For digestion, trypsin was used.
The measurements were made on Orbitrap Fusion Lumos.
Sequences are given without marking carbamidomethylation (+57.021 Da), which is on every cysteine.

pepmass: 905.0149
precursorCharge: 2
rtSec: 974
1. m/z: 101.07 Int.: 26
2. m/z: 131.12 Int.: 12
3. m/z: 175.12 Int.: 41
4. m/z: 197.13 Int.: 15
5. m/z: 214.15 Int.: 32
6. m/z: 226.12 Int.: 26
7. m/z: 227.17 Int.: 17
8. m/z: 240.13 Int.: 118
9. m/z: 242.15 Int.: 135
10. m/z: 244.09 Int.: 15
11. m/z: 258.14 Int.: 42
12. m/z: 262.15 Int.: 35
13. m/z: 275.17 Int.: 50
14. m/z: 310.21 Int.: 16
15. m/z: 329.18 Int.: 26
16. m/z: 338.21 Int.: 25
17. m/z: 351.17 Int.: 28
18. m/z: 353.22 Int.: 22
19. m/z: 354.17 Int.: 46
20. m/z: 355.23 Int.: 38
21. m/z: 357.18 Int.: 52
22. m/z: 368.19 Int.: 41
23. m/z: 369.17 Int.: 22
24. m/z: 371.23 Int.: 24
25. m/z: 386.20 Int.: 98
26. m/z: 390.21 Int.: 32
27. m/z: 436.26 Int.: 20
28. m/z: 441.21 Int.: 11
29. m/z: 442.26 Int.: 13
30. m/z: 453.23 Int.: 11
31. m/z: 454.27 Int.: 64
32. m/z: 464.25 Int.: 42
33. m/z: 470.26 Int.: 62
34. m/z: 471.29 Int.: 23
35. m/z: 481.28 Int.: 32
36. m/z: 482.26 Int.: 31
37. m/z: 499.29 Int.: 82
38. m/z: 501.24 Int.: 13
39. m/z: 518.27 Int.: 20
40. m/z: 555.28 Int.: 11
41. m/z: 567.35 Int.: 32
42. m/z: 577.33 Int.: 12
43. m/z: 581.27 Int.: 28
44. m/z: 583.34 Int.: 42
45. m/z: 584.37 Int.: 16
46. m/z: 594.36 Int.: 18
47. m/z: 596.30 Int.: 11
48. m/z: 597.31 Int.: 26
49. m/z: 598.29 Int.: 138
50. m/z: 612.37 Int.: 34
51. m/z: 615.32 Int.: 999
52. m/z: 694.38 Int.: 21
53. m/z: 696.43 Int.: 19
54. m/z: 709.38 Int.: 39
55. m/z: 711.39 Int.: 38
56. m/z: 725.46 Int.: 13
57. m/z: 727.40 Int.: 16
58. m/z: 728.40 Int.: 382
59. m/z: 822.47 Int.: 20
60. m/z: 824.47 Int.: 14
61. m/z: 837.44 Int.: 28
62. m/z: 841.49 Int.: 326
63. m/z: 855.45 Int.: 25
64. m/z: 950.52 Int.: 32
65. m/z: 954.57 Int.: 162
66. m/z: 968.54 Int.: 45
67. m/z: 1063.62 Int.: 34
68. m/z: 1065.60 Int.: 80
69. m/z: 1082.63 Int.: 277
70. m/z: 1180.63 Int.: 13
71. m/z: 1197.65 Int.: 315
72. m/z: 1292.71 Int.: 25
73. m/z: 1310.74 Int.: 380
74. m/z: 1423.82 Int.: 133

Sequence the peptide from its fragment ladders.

The neutral mass is 1808.015 Da for the 2+ precursor at m/z 905.0149.

Reading the y ions from the C-terminus, with water plus a proton (19.018) as the start:
y1 175.12: +156.10 = R
y2 262.15: +87.03 = S
y3 390.21: +128.06 = Q
y4 518.27: +128.06 = Q
y5 615.32: +97.05 = P
y6 728.40: +113.08 = L/I
y7 841.49: +113.09 = L/I
y8 954.57: +113.08 = L/I
y9 1082.63: +128.06 = Q
y10 1197.65: +115.02 = D
y11 1310.74: +113.09 = L/I
y12 1423.82: +113.08 = L/I
End of the y ladder to MH+: 385.20 = a gap that this step does not resolve

b ladder (N-terminus first), start = proton (1.007):
b? 258.14: +257.13 = possibly A + W, or E + K, or R + T (order not shown)
b? 386.20: +128.06 = Q
b? 499.29: +113.09 = L/I
b? 612.37: +113.08 = L/I
b? 727.40: +115.03 = D
b? 855.45: +128.05 = Q
b? 968.54: +113.09 = L/I

These steps get as far as (257.13 Da)QLLDQLLLPQQSR, leaving the gaps open. L is written for L/I.

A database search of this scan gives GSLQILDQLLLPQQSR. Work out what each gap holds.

GSL weighs 257.138, for the gap of 257.13.
Peptide mass: 1808.016 Da (calculated).

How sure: very strong
Assigned peaks: 101.07: Imm-Q | 175.12: y1 | 214.15: int(LQ-CO) | 226.12: int(PQ) | 227.17: int(IL) | 240.13: b3-H2O | 242.15: int(LQ) | 244.09: int(DQ) | 258.14: b3 | 262.15: y2 | 329.18: int(SLQ) | 354.17: int(PQQ) | 355.23: int(LQI) | 357.18: int(LDQ) | 368.19: b4-H2O | 369.17: b4-NH3 | 386.20: b4 | 390.21: y3 | 441.21: int(PQQS) | 442.26: int(SLQI) | 470.26: int(QILD) | 471.29: a5 | 481.28: b5-H2O | 482.26: b5-NH3 | 499.29: b5 | 501.24: y4-NH3 | 518.27: y4 | 594.36: b6-H2O | 597.31: y5-H2O | 598.29: y5-NH3 | 612.37: b6 | 615.32: y5 | 709.38: b7-H2O | 727.40: b7 | 728.40: y6 | 837.44: b8-H2O | 841.49: y7 | 855.45: b8 | 950.52: b9-H2O | 954.57: y8 | 968.54: b9 | 1063.62: b10-H2O | 1065.60: y9-NH3 | 1082.63: y9 | 1180.63: y10-NH3 | 1197.65: y10 | 1310.74: y11 | 1423.82: y12